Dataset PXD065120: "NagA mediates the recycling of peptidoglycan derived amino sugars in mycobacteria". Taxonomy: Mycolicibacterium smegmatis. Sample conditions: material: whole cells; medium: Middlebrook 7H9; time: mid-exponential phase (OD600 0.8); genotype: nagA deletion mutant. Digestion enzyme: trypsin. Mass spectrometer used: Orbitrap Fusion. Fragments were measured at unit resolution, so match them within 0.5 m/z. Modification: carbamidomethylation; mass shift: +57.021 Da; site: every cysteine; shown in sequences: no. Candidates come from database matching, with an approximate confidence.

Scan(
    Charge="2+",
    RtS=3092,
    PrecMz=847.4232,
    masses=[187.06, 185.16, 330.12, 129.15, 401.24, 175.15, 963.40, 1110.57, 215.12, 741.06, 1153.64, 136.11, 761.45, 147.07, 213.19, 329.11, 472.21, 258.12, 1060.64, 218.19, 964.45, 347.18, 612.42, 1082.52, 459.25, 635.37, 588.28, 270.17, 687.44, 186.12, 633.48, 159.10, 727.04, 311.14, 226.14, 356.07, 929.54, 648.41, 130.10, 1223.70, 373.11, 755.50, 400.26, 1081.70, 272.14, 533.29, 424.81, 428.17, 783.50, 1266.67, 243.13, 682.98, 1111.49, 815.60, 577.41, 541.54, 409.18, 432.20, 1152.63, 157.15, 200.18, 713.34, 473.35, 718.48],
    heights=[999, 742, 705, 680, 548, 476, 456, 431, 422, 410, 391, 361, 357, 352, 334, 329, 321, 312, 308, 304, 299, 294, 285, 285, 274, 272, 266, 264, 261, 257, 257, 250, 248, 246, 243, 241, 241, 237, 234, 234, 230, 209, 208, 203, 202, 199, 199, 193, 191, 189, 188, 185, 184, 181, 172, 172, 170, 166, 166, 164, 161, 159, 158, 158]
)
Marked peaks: 175.15 [y1] | 347.18 [y3] | 533.29 [y5] | 648.41 [y6] | 761.45 [y7] | 963.40 [y9] | 1110.57 [y10] | 213.19 [b2] | 270.17 [b3] | 157.15 [y1-18] | 185.16 [a2] | 713.34 [b7-18 or y13(2+)] | 964.45 [y9 iso1] | 1111.49 [y10 iso1]
Best candidate: VLGADKFSDLDADTAR [almost certain]
PTMs: none | Formula: C72H116N20O27 | Matched intensity: 24% | Backbone bonds with an ion: 9 of 15 | Protein match: Broad-specificity linear acyl-CoA dehydrogenase FadE5 (fadE5, Q3L887) | Residues: 24-39 | Precursor neutral mass: 1692.832 Da | Residues whose order the peaks leave open: V1-L2, A4-K6, S8-D9, A12-D13, T14-A15